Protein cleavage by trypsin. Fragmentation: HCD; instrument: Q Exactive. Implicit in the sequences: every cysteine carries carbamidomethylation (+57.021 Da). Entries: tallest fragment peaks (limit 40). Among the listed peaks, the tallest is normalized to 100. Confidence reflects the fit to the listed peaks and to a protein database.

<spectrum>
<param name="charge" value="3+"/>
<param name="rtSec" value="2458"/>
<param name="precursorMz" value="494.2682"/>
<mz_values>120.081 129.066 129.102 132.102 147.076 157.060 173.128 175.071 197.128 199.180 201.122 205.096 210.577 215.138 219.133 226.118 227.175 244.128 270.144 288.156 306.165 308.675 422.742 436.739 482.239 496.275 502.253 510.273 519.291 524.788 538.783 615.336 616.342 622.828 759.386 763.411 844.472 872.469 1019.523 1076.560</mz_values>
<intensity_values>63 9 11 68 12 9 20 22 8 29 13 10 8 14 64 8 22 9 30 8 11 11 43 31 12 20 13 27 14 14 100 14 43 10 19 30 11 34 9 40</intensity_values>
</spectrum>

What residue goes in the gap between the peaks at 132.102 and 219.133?
The step is 87.031; serine (S) has residue mass 87.032 and matches it.

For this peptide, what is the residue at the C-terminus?
Leucine or isoleucine, L/I.

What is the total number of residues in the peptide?
14 amino acid residues.

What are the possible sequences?
LNHHLSGLFGVSSL, 0.99

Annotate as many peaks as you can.
120.081 [imm F] | 132.102 [y1] | 147.076 [internal-SS-CO] | 157.060 [internal-SS-H2O] | 175.071 [internal-SS] | 201.122 [y2-H2O] | 205.096 [internal-FG] | 219.133 [y2] | 226.118 [internal-GVS-H2O] | 244.128 [internal-GVS] | 288.156 [y3-H2O] | 306.165 [y3] | 436.739 [b8++] | 502.253 [b4] | 510.273 [b9++] | 538.783 [b10++] | 615.336 [b5] | 622.828 [b12-H2O++] | 759.386 [b7] | 844.472 [a8] | 872.469 [b8] | 1076.560 [b10]

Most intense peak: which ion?
Peak at m/z 538.783, assigned b10++: the first 10 residues (LNHHLSGLFG), charge 2+.

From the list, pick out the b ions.
b4, b5, b7, b8, b9 and b10.

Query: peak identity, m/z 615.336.
Ion: b5. m/z: 615.336. Corresponds to the first 5 residues (LNHHL), charge 1+.